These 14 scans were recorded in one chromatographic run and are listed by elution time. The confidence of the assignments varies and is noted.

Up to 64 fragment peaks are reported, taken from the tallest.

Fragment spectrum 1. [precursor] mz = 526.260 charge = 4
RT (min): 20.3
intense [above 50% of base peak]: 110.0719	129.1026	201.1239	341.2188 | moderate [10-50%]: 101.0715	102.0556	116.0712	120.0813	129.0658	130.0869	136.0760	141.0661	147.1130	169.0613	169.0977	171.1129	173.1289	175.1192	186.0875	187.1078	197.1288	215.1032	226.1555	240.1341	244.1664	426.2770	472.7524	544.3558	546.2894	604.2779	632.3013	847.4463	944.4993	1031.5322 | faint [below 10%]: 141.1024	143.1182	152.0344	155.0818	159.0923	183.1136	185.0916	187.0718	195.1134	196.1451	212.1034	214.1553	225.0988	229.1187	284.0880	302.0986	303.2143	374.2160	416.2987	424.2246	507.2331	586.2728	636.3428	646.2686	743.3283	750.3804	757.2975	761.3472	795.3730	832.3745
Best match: VDLGQN[+0.9840]GEEKSPPNASHPPK, probability 95%
Backbone bonds with an ion: 9 of 19
Precursor neutral mass: 2101.011 Da
Peak identities:
m/z 147.1130: y1
m/z 244.1664: y2
m/z 341.2188: y3
m/z 171.1129: y3²⁺
m/z 636.3428: y6
m/z 847.4463: y8
m/z 424.2246: y8²⁺
m/z 944.4993: y9
m/z 472.7524: y9²⁺
m/z 1031.5322: y10
m/z 795.3730: y15²⁺
m/z 215.1032: b2
m/z 129.1026: y1-H2O
m/z 130.0869: y1-NH3
m/z 226.1555: y2-H2O
m/z 187.1078: a2
m/z 284.0880: N[+0.9840]GE-H2O internal
m/z 302.0986: N[+0.9840]GE internal
m/z 507.2331: PNASH internal
m/z 101.0715: imm Q
m/z 102.0556: imm E
m/z 110.0719: imm H

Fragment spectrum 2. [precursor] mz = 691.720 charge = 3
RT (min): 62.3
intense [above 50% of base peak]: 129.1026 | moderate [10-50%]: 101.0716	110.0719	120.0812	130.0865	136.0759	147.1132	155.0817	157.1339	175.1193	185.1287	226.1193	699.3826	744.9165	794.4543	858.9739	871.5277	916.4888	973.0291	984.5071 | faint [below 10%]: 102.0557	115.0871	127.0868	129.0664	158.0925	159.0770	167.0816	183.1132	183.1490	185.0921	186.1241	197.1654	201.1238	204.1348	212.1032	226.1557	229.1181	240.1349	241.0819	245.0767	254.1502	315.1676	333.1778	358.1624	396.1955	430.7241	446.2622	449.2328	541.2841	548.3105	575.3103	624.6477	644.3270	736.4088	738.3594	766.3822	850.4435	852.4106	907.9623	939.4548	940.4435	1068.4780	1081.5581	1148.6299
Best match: KIDEVPSRAELIQYQKR, probability 90%
Backbone bonds with an ion: 6 of 16
Precursor neutral mass: 2072.138 Da
Peak identities:
m/z 175.1193: y1
m/z 744.9165: y12²⁺
m/z 794.4543: y13²⁺
m/z 858.9739: y14²⁺
m/z 916.4888: y15²⁺
m/z 973.0291: y16²⁺
m/z 158.0925: y1-NH3
m/z 736.4088: y12-NH3²⁺
m/z 333.1778: b6-NH3²⁺
m/z 358.1624: IDE internal
m/z 101.0716: imm Q
m/z 102.0557: imm E
m/z 136.0759: imm Y

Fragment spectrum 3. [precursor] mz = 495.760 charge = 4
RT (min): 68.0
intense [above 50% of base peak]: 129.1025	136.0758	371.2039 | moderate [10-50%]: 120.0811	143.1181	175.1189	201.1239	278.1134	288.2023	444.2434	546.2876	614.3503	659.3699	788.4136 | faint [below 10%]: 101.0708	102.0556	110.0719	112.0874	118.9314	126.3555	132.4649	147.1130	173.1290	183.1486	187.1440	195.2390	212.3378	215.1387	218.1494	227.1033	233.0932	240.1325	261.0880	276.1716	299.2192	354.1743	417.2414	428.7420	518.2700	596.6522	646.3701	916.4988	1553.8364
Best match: RVDFKQDSSKELEELR at M+1, probability 90%
Backbone bonds with an ion: 10 of 15
Precursor neutral mass: 1979.011 Da (M+1 peak)
Peak identities:
m/z 175.1189: y1
m/z 288.2023: y2
m/z 417.2414: y3
m/z 546.2876: y4
m/z 659.3699: y5
m/z 788.4136: y6
m/z 916.4988: y7
m/z 371.2039: b3
m/z 518.2700: b4
m/z 646.3701: b5
m/z 120.0811: b2-NH3²⁺
m/z 354.1743: b3-NH3
m/z 101.0708: imm Q
m/z 102.0556: imm E
m/z 112.0874: imm R-NH3

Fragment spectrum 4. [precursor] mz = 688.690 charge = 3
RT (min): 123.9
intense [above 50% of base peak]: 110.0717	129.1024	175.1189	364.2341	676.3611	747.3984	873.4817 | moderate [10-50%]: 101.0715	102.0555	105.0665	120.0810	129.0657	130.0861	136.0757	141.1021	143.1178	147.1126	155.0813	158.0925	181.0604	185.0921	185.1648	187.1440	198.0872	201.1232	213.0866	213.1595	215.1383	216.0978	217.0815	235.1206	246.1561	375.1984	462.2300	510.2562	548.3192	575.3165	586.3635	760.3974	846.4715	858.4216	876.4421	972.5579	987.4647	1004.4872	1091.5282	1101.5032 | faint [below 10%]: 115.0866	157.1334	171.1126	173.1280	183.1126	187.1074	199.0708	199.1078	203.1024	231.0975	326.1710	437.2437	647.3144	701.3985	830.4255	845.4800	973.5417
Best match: LLHPSPDLVSQEATLSEAR at M+1, probability 85%; or LLHPSPDLVSQ[+0.9840]EATLSEAR, probability 5%
Backbone bonds with an ion: 13 of 18
Precursor neutral mass: 2063.048 Da (M+1 peak)
Peak identities (best match):
m/z 175.1189: y1
m/z 246.1561: y2
m/z 375.1984: y3
m/z 462.2300: y4
m/z 575.3165: y5
m/z 676.3611: y6
m/z 747.3984: y7
m/z 876.4421: y8
m/z 1091.5282: y10
m/z 364.2341: b3
m/z 548.3192: b5
m/z 760.3974: b7
m/z 873.4817: b8
m/z 437.2437: b8²⁺
m/z 972.5579: b9
m/z 158.0925: y1-NH3
m/z 987.4647: y9-NH3
m/z 173.1280: LS-CO internal
m/z 183.1126: LS-H2O internal
m/z 185.0921: PS internal
m/z 185.1648: LV-CO internal
m/z 187.1074: VS internal
m/z 187.1440: TL-CO internal
m/z 198.0872: SQ-H2O internal
m/z 199.0708: SE-H2O internal
m/z 201.1232: LS internal
m/z 213.0866: PD internal
m/z 213.1595: LV internal
m/z 215.1383: TL internal
m/z 216.0978: SQ internal
m/z 217.0815: SE internal
m/z 235.1206: HP internal
m/z 326.1710: PDL internal
m/z 510.2562: PSPDL internal
m/z 101.0715: imm Q
m/z 102.0555: imm E
m/z 110.0717: imm H

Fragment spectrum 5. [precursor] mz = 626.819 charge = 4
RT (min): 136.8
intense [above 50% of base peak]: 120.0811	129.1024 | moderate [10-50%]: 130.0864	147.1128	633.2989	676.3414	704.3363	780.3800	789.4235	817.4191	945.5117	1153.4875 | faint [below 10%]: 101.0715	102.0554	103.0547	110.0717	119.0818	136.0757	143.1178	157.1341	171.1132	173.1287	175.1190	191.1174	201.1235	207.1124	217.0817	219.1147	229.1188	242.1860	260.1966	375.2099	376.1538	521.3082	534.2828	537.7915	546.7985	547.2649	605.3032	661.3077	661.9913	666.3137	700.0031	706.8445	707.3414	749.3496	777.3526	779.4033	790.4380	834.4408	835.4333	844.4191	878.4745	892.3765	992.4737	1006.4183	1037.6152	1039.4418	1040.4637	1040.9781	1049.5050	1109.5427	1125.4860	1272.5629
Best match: AFREEAIKFSEEQRFN[+0.9840]NFLK, probability 65%; or AFREEAIKFSEEQ[+0.9840]RFNNFLK, probability 35%
Precursor neutral mass: 2503.247 Da
Peak identities (best match):
m/z 147.1128: y1
m/z 260.1966: y2
m/z 521.3082: y4
m/z 534.2828: y8²⁺
m/z 706.8445: y11²⁺
m/z 780.3800: y12²⁺
m/z 844.4191: y13²⁺
m/z 219.1147: b2
m/z 375.2099: b3
m/z 633.2989: b5
m/z 704.3363: b6
m/z 817.4191: b7
m/z 945.5117: b8
m/z 546.7985: b9²⁺
m/z 992.4737: b16²⁺
m/z 661.9913: b16³⁺
m/z 1049.5050: b17²⁺
m/z 700.0031: b17³⁺
m/z 129.1024: y1-H2O
m/z 130.0864: y1-NH3
m/z 242.1860: y2-H2O
m/z 537.7915: b9-H2O²⁺
m/z 1040.9781: b17-NH3²⁺
m/z 191.1174: a2
m/z 605.3032: a5
m/z 676.3414: a6
m/z 789.4235: a7
m/z 217.0817: SE internal
m/z 547.2649: QRFN[+0.9840] internal
m/z 101.0715: imm Q
m/z 102.0554: imm E
m/z 120.0811: imm F
m/z 707.3414: y11²⁺ iso1

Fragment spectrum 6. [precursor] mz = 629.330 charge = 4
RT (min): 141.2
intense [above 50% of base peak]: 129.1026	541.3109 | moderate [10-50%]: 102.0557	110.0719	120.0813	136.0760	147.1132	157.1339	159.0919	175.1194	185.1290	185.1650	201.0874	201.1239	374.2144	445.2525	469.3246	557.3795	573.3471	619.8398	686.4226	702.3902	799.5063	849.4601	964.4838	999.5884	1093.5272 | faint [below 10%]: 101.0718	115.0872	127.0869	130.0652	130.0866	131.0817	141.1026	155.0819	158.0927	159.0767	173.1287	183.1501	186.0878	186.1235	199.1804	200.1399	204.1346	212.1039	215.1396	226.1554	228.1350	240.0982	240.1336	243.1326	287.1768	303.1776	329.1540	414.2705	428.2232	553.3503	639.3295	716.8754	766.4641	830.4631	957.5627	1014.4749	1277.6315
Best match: LVGRDPKN[+0.9840]NLEALEDFEKAAGAR, probability 50%; or LVGRDPKNN[+0.9840]LEALEDFEKAAGAR, probability 40%
Precursor neutral mass: 2513.291 Da
Peak identities (best match):
m/z 175.1194: y1
m/z 303.1776: y3
m/z 374.2144: y4
m/z 445.2525: y5
m/z 573.3471: y6
m/z 287.1768: y6²⁺
m/z 702.3902: y7
m/z 849.4601: y8
m/z 964.4838: y9
m/z 1093.5272: y10
m/z 639.3295: y12²⁺
m/z 541.3109: b5
m/z 766.4641: b7
m/z 158.0927: y1-NH3
m/z 428.2232: y5-NH3
m/z 185.1650: a2
m/z 102.0557: imm E
m/z 120.0813: imm F

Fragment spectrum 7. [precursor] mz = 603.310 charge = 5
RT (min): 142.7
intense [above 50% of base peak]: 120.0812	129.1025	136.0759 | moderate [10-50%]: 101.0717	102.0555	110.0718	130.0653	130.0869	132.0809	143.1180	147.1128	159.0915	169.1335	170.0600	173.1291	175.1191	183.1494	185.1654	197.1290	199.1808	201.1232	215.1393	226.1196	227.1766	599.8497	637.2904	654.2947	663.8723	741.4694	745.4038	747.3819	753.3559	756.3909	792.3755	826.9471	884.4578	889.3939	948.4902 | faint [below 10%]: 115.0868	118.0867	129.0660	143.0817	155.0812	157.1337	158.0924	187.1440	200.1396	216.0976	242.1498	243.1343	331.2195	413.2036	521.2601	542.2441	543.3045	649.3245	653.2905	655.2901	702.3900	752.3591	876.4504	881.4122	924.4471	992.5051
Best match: ILEN[+0.9840]SKSQTDKDYYQLQAILEAERR, probability 55%; or ILENSKSQ[+0.9840]TDKDYYQLQAILEAERR, probability 25%; or ILENSKSQTDKDYYQLQAILEAERR at M+1, probability 5%
Precursor neutral mass: 3011.514 Da
Peak identities (best match):
m/z 175.1191: y1
m/z 331.2195: y2
m/z 543.3045: y9²⁺
m/z 599.8497: y10²⁺
m/z 663.8723: y11²⁺
m/z 745.4038: y12²⁺
m/z 826.9471: y13²⁺
m/z 884.4578: y14²⁺
m/z 948.4902: y15²⁺
m/z 227.1766: b2
m/z 747.3819: b19³⁺
m/z 158.0924: y1-NH3
m/z 756.3909: b7-NH3
m/z 753.3559: b13-H2O²⁺
m/z 199.1808: a2
m/z 101.0717: imm Q
m/z 102.0555: imm E
m/z 136.0759: imm Y

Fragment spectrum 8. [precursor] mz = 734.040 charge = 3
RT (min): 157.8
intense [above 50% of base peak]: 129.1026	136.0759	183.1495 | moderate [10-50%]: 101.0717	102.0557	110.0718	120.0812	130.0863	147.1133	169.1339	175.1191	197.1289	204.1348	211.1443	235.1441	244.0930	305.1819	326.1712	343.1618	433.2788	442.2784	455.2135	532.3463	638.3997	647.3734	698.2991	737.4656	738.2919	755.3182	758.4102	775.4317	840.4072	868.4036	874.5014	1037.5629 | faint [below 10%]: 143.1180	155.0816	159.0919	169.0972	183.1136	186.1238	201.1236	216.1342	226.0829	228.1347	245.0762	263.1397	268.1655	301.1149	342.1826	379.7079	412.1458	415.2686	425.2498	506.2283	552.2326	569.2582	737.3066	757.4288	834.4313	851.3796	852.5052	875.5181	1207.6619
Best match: [-17.0265]-QAIPLDENEGIYVQDVKTGK, probability 99%
Backbone bonds with an ion: 10 of 19
Precursor neutral mass: 2199.098 Da
Peak identities:
m/z 147.1133: y1
m/z 204.1348: y2
m/z 305.1819: y3
m/z 433.2788: y4
m/z 532.3463: y5
m/z 647.3734: y6
m/z 775.4317: y7
m/z 874.5014: y8
m/z 1037.5629: y9
m/z 1207.6619: y11
m/z 129.1026: y1-H2O
m/z 130.0863: y1-NH3
m/z 186.1238: y2-H2O
m/z 415.2686: y4-H2O
m/z 757.4288: y7-H2O
m/z 758.4102: y7-NH3
m/z 379.7079: y7-NH3²⁺
m/z 155.0816: a2
m/z 268.1655: a3
m/z 301.1149: NEG internal
m/z 326.1712: PLD internal
m/z 343.1618: VQD internal
m/z 455.2135: PLDE internal
m/z 506.2283: YVQD internal
m/z 569.2582: PLDEN internal
m/z 698.2991: PLDENE internal
m/z 101.0717: imm Q
m/z 102.0557: imm E
m/z 136.0759: imm Y

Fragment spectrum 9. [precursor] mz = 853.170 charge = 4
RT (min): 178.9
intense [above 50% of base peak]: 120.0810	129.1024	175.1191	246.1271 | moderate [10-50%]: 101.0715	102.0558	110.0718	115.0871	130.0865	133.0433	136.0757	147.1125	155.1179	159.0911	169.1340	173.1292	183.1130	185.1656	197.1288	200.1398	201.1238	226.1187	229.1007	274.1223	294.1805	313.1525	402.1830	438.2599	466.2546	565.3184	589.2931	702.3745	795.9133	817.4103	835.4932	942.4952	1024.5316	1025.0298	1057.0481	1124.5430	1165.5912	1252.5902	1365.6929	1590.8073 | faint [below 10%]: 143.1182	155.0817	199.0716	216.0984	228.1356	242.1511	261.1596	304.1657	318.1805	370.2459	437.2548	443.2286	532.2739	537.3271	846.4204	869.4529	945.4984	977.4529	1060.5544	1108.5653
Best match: C[+57.0215]LQSGTLFRDEAFPPVPQSLGYKDLGPNSSK at M+1, probability 75%; or C[+57.0215]LQ[+0.9840]SGTLFRDEAFPPVPQSLGYKDLGPNSSK, probability 10%
Precursor neutral mass: 3408.651 Da (M+1 peak)
Peak identities (best match):
m/z 147.1125: y1
m/z 532.2739: y5
m/z 589.2931: y6
m/z 702.3745: y7
m/z 817.4103: y8
m/z 945.4984: y9
m/z 1108.5653: y10
m/z 1165.5912: y11
m/z 1365.6929: y13
m/z 1590.8073: y15
m/z 795.9133: y15²⁺
m/z 942.4952: y18²⁺
m/z 274.1223: b2
m/z 402.1830: b3
m/z 129.1024: y1-H2O
m/z 130.0865: y1-NH3
m/z 133.0433: a1
m/z 246.1271: a2
m/z 294.1805: PPV internal
m/z 313.1525: PQS internal
m/z 101.0715: imm Q
m/z 102.0558: imm E
m/z 120.0810: imm F
m/z 136.0757: imm Y

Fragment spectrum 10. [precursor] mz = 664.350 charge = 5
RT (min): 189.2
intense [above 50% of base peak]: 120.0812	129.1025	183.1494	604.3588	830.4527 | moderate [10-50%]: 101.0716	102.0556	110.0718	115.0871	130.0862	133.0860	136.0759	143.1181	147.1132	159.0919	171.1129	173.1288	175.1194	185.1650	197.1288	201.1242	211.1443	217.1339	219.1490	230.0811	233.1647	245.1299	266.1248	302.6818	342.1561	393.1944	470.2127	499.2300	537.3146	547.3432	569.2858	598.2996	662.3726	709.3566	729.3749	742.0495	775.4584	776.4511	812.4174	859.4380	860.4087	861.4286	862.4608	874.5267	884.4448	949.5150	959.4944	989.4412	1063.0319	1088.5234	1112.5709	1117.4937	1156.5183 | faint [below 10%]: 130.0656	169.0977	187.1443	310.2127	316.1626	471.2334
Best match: GFHQVPFAPIVFIERTDFKEEPEPGFKR, probability 90%
Backbone bonds with an ion: 12 of 27
Precursor neutral mass: 3316.714 Da
Peak identities:
m/z 175.1194: y1
m/z 604.3588: y5
m/z 302.6818: y5²⁺
m/z 830.4527: y7
m/z 959.4944: y8
m/z 1088.5234: y9
m/z 1063.0319: y17²⁺
m/z 1112.5709: y18²⁺
m/z 742.0495: y18³⁺
m/z 342.1561: b3
m/z 470.2127: b4
m/z 569.2858: b5
m/z 884.4448: b8
m/z 862.4608: b22³⁺
m/z 217.1339: y3-NH3²⁺
m/z 859.4380: y14-H2O²⁺
m/z 310.2127: PIV internal
m/z 101.0716: imm Q
m/z 102.0556: imm E
m/z 110.0718: imm H
m/z 120.0812: imm F

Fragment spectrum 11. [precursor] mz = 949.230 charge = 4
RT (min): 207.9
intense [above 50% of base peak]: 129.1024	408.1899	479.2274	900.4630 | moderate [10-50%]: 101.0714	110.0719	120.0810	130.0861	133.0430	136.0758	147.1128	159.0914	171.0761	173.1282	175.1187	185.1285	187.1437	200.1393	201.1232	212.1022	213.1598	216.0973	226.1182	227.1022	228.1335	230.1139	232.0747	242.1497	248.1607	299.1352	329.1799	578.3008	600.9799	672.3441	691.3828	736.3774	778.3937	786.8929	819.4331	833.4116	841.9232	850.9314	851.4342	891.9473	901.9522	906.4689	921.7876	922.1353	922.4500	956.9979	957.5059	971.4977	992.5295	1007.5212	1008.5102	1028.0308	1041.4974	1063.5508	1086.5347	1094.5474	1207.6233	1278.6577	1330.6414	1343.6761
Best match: AKSVAQRTEDSGLQTQVIAAATQ[+0.9840]C[+57.0215]ALSTSQLVAC[+57.0215]TK, probability 70%; or AKSVAQRTEDSGLQTQVIAAATQC[+57.0215]ALSTSQLVAC[+57.0215]TK at M+1, probability 30%
Precursor neutral mass: 3792.891 Da
Peak identities (best match):
m/z 147.1128: y1
m/z 248.1607: y2
m/z 408.1899: y3
m/z 479.2274: y4
m/z 578.3008: y5
m/z 691.3828: y6
m/z 819.4331: y7
m/z 906.4689: y8
m/z 1007.5212: y9
m/z 1094.5474: y10
m/z 1207.6233: y11
m/z 1278.6577: y12
m/z 200.1393: b2
m/z 1086.5347: b10
m/z 1343.6761: b13
m/z 672.3441: b13²⁺
m/z 736.3774: b14²⁺
m/z 786.8929: b15²⁺
m/z 850.9314: b16²⁺
m/z 900.4630: b17²⁺
m/z 956.9979: b18²⁺
m/z 992.5295: b19²⁺
m/z 1028.0308: b20²⁺
m/z 1063.5508: b21²⁺
m/z 129.1024: y1-H2O
m/z 130.0861: y1-NH3
m/z 778.3937: b15-NH3²⁺
m/z 841.9232: b16-H2O²⁺
m/z 891.9473: b17-NH3²⁺
m/z 173.1282: LS-CO internal
m/z 185.1285: IA internal
m/z 201.1232: LS internal
m/z 212.1022: QT-H2O internal
m/z 213.1598: VI internal
m/z 216.0973: SQ internal
m/z 228.1335: QV internal
m/z 230.1139: QT internal
m/z 232.0747: C[+57.0215]A internal
m/z 242.1497: LQ internal
m/z 329.1799: TQV internal
m/z 101.0714: imm Q
m/z 133.0430: imm C(cam)
m/z 851.4342: b16²⁺ iso1
m/z 957.5059: b18²⁺ iso1

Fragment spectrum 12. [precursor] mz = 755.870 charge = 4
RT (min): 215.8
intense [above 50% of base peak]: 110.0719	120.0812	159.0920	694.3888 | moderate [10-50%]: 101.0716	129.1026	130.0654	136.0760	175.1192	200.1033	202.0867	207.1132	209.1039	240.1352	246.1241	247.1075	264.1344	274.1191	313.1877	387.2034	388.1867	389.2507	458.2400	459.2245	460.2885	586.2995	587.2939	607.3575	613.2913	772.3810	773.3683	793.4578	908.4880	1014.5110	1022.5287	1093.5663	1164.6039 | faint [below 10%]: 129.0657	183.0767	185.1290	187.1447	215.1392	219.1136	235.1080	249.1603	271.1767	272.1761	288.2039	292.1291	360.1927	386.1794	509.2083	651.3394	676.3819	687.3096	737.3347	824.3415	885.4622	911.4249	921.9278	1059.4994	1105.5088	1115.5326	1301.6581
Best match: QYLAQWLEKQ[+0.9840]DWEHAANDVSFATIR, probability 80%; or QYLAQWLEKQDWEHAANDVSFATIR at M+1, probability 20%
Precursor neutral mass: 3019.451 Da
Peak identities (best match):
m/z 175.1192: y1
m/z 288.2039: y2
m/z 389.2507: y3
m/z 460.2885: y4
m/z 607.3575: y5
m/z 694.3888: y6
m/z 793.4578: y7
m/z 908.4880: y8
m/z 1022.5287: y9
m/z 1093.5663: y10
m/z 1164.6039: y11
m/z 1301.6581: y12
m/z 651.3394: y12²⁺
m/z 1059.4994: y18²⁺
m/z 292.1291: b2
m/z 271.1767: y2-NH3
m/z 676.3819: y6-H2O
m/z 921.9278: y16-H2O²⁺
m/z 274.1191: b2-H2O
m/z 387.2034: b3-H2O
m/z 388.1867: b3-NH3
m/z 458.2400: b4-H2O
m/z 459.2245: b4-NH3
m/z 586.2995: b5-H2O
m/z 772.3810: b6-H2O
m/z 773.3683: b6-NH3
m/z 885.4622: b7-H2O
m/z 1014.5110: b8-H2O
m/z 1105.5088: b18-H2O²⁺
m/z 101.0716: a1
m/z 264.1344: a2
m/z 185.1290: LA internal
m/z 187.1447: TI-CO internal
m/z 200.1033: AQ internal
m/z 207.1132: SF-CO internal
m/z 209.1039: HA internal
m/z 215.1392: TI internal
m/z 219.1136: FA internal
m/z 235.1080: SF internal
m/z 313.1877: LAQ internal
m/z 110.0719: imm H
m/z 120.0812: imm F
m/z 136.0760: imm Y
m/z 159.0920: imm W

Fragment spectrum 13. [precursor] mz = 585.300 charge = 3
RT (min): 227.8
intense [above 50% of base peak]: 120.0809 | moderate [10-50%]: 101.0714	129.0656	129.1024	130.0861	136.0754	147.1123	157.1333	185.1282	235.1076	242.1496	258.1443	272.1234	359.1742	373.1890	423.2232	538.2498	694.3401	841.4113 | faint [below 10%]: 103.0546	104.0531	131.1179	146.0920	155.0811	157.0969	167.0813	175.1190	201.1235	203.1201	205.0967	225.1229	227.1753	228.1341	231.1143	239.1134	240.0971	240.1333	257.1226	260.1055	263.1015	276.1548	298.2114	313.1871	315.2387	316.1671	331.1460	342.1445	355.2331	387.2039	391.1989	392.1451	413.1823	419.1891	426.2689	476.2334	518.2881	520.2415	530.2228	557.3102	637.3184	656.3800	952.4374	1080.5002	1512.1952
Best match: ALLQMVQ[+0.9840]QFGVDFEK, probability 70%; or ALLQMVQQ[+0.9840]FGVDFEK, probability 20%
Precursor neutral mass: 1752.878 Da
Peak identities (best match):
m/z 147.1123: y1
m/z 276.1548: y2
m/z 423.2232: y3
m/z 538.2498: y4
m/z 637.3184: y5
m/z 694.3401: y6
m/z 841.4113: y7
m/z 185.1282: b2
m/z 298.2114: b3
m/z 426.2689: b4
m/z 557.3102: b5
m/z 656.3800: b6
m/z 129.1024: y1-H2O
m/z 130.0861: y1-NH3
m/z 258.1443: y2-H2O
m/z 520.2415: y4-H2O
m/z 952.4374: y8-NH3
m/z 476.2334: y8-H2O²⁺
m/z 1080.5002: y9-H2O
m/z 157.1333: a2
m/z 157.0969: GV internal
m/z 203.1201: MV-CO internal
m/z 205.0967: FG internal
m/z 227.1753: LL internal
m/z 231.1143: MV internal
m/z 235.1076: DF-CO internal
m/z 242.1496: LQ internal
m/z 260.1055: QM internal
m/z 263.1015: DF internal
m/z 272.1234: GVD internal
m/z 355.2331: LLQ internal
m/z 359.1742: QMV internal
m/z 373.1890: LQM internal
m/z 392.1451: DFE internal
m/z 419.1891: FGVD internal
m/z 101.0714: imm Q
m/z 104.0531: imm M
m/z 120.0809: imm F

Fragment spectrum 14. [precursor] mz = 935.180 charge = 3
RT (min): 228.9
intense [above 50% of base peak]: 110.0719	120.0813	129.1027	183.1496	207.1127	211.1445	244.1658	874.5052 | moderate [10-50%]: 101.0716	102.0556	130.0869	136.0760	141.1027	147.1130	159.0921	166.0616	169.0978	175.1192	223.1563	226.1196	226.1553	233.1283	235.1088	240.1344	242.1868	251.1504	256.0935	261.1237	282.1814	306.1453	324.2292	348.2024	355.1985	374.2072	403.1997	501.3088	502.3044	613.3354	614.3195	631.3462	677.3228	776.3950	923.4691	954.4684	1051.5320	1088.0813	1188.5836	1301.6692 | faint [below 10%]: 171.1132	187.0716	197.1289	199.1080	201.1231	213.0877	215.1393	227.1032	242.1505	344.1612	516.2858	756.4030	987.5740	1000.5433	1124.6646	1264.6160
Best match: SFAPILPHLAEEVFQHIPYIKEPK, probability 90%
Backbone bonds with an ion: 11 of 23
Precursor neutral mass: 2802.518 Da
Peak identities:
m/z 147.1130: y1
m/z 244.1658: y2
m/z 501.3088: y4
m/z 251.1504: y4²⁺
m/z 874.5052: y7
m/z 987.5740: y8
m/z 1124.6646: y9
m/z 1088.0813: y18²⁺
m/z 235.1088: b2
m/z 306.1453: b3
m/z 403.1997: b4
m/z 516.2858: b5
m/z 129.1027: y1-H2O
m/z 130.0869: y1-NH3
m/z 226.1553: y2-H2O
m/z 355.1985: y3-H2O
m/z 242.1505: y4-H2O²⁺
m/z 207.1127: a2
m/z 141.1027: AP-CO internal
m/z 169.0978: AP internal
m/z 183.1496: PI-CO internal
m/z 199.1080: EP-CO internal
m/z 211.1445: PI internal
m/z 227.1032: EP internal
m/z 233.1283: PY-CO internal
m/z 242.1868: IK internal
m/z 261.1237: PY internal
m/z 282.1814: API internal
m/z 324.2292: PIL internal
m/z 348.2024: LPH internal
m/z 374.2072: IPY internal
m/z 502.3044: PYIK internal
m/z 631.3462: PYIKE internal
m/z 677.3228: PHLAEE internal
m/z 101.0716: imm Q
m/z 102.0556: imm E
m/z 110.0719: imm H
m/z 120.0813: imm F
m/z 136.0760: imm Y

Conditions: The sample was sourced from Homo sapiens. Sample conditions: material: peripheral blood mononuclear cells; treatment: untreated control; extract: cytoplasmic proteins; method: LC-MS/MS, Q Exactive. Digestion enzyme: trypsin. The method of fragmentation was HCD.